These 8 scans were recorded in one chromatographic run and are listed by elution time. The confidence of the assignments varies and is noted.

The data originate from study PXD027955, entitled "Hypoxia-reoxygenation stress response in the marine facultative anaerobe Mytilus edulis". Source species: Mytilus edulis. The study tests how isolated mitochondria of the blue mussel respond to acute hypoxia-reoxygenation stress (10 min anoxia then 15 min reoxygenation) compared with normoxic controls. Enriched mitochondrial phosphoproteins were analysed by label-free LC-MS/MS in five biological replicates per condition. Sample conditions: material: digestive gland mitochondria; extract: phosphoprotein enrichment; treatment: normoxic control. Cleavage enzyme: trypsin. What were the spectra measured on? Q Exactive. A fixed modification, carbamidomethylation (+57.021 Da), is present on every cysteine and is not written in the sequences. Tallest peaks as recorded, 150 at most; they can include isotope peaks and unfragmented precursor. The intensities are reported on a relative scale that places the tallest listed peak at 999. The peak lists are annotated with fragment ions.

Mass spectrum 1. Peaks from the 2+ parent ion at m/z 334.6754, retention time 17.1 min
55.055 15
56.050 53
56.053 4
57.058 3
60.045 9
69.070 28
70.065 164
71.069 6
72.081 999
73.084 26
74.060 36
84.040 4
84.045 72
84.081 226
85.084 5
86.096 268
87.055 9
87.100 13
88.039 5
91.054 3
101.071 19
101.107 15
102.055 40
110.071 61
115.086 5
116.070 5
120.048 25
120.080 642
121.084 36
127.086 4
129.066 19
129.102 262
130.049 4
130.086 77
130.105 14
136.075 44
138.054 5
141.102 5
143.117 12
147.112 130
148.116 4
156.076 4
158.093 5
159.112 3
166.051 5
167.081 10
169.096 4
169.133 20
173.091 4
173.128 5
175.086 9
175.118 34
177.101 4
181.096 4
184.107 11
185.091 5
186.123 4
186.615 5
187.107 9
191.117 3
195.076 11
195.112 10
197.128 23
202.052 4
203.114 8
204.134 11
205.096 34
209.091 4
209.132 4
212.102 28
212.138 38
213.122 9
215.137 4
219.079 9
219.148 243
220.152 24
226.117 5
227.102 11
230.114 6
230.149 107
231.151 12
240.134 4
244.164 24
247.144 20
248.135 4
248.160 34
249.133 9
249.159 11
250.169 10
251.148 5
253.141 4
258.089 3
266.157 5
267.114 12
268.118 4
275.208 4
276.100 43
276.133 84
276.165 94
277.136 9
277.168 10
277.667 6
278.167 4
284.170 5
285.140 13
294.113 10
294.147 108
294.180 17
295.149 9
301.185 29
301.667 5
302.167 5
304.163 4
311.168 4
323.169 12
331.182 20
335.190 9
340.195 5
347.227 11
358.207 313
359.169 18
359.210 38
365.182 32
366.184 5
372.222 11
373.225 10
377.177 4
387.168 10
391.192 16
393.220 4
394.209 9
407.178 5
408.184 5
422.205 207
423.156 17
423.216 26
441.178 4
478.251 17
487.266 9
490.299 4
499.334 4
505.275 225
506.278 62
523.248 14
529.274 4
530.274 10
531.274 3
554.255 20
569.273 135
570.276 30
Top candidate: none found
Measured neutral mass: 667.336 Da

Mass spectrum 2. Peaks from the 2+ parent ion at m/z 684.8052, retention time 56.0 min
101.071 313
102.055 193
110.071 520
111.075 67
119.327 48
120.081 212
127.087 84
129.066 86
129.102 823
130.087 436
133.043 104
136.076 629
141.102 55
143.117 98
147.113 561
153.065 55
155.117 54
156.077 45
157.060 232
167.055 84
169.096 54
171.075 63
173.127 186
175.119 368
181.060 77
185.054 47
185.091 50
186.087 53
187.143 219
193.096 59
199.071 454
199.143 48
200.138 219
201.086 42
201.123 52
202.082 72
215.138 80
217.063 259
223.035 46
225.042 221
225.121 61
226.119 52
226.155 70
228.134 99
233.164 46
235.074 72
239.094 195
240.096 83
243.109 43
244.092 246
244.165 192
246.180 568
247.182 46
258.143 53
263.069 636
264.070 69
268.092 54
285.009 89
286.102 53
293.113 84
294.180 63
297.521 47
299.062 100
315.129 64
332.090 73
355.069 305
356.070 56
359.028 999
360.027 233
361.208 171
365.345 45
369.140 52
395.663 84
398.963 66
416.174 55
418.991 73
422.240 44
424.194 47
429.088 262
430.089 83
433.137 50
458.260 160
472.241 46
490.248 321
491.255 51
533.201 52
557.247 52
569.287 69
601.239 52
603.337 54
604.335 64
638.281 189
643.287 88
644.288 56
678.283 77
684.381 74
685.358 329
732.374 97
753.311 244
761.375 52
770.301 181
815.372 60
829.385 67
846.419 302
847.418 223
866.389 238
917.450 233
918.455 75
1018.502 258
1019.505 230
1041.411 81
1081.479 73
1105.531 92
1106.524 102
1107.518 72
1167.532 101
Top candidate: no confident match
Measured neutral mass: 1367.596 Da

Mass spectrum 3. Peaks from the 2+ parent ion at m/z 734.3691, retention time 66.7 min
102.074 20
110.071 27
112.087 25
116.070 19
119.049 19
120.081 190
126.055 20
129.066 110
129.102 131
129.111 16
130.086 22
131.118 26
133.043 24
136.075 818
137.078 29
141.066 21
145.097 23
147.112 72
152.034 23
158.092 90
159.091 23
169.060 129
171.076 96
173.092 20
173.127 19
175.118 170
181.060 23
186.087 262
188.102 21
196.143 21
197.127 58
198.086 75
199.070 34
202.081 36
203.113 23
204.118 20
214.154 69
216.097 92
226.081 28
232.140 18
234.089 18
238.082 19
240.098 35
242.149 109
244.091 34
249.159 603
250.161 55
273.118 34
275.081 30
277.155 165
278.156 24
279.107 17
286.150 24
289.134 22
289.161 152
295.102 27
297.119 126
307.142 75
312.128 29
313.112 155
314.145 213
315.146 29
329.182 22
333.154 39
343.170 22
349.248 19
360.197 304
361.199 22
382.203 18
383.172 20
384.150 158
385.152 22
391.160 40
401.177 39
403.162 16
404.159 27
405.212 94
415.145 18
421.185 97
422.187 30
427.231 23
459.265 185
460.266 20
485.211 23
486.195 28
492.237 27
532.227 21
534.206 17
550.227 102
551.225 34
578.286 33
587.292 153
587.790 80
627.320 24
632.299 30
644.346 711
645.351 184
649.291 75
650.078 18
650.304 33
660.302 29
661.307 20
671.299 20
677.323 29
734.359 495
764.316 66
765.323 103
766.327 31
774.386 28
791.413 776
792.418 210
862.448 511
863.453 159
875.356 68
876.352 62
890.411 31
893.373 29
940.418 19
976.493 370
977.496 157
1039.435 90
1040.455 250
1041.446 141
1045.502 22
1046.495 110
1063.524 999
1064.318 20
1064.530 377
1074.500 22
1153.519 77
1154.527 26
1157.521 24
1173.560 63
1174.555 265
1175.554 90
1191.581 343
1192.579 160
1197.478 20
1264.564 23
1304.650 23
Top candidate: unknown
Measured neutral mass: 1466.724 Da

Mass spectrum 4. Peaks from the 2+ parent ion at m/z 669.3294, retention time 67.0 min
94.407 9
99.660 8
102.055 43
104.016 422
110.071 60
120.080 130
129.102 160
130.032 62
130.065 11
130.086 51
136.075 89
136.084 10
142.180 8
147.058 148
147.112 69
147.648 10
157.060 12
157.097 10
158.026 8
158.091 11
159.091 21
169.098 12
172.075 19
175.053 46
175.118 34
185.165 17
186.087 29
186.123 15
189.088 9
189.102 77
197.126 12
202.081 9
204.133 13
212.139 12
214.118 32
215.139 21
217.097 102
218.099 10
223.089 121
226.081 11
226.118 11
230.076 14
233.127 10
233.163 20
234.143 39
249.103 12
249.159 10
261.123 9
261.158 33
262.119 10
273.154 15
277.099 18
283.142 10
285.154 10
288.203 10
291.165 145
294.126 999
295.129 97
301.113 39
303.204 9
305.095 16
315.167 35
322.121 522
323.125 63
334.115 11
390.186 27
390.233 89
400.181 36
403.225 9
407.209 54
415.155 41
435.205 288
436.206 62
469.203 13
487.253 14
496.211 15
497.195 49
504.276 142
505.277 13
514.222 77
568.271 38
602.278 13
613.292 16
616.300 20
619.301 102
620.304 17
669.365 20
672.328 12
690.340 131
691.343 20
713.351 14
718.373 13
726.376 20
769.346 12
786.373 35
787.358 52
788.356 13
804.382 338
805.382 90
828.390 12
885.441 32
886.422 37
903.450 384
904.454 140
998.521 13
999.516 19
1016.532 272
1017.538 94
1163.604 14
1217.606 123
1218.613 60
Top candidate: unassigned
Measured neutral mass: 1336.644 Da

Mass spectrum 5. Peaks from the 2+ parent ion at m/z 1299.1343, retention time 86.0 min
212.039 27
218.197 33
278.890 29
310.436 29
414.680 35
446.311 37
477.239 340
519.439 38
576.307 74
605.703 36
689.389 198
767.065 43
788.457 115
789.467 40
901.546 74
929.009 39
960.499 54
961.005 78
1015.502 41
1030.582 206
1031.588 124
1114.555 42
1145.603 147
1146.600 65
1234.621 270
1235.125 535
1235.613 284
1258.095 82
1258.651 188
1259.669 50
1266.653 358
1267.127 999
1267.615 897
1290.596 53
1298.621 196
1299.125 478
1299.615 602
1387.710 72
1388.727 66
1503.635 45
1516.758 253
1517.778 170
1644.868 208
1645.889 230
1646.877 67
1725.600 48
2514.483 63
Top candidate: no reliable match
Measured neutral mass: 2596.254 Da

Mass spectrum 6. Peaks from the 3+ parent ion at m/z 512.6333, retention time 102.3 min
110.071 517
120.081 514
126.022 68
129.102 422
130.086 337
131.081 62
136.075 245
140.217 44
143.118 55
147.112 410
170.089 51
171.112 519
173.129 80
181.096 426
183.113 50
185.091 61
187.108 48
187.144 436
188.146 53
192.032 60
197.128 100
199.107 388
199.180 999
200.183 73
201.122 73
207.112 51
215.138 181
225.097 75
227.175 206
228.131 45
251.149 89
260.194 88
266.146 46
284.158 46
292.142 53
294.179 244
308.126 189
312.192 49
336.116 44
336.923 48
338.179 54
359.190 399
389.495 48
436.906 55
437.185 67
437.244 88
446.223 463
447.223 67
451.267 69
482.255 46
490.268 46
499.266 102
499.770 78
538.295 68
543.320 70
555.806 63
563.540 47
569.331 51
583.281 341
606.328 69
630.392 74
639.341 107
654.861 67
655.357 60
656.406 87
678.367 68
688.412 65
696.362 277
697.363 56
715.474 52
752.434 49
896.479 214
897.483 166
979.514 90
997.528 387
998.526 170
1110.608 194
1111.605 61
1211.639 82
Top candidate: no reliable match
Measured neutral mass: 1534.878 Da

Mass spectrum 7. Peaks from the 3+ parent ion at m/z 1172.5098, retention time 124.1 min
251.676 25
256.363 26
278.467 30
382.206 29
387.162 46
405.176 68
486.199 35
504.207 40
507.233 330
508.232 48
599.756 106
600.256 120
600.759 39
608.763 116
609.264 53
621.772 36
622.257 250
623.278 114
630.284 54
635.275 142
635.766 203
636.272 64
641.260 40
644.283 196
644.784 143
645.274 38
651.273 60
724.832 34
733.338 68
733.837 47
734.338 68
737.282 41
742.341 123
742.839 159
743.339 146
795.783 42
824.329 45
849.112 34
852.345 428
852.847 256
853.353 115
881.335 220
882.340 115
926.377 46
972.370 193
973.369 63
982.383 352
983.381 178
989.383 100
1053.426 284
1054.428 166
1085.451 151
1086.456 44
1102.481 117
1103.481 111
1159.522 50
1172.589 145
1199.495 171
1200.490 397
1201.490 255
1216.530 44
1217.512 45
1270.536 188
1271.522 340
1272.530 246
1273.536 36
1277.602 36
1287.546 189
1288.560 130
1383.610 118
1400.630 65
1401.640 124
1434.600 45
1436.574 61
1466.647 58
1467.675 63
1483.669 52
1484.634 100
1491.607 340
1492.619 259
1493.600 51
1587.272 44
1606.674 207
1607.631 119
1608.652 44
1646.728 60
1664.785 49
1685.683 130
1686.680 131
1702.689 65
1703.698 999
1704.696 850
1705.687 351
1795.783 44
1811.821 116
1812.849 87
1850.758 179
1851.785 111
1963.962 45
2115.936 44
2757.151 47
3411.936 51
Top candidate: unidentified
Measured neutral mass: 3514.508 Da

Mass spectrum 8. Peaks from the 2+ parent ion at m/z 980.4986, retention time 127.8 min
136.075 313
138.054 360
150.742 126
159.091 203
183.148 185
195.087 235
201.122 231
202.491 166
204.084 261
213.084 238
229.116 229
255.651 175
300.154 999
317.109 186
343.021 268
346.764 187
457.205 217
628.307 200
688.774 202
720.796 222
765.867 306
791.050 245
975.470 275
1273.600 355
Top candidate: not identified
Measured neutral mass: 1958.983 Da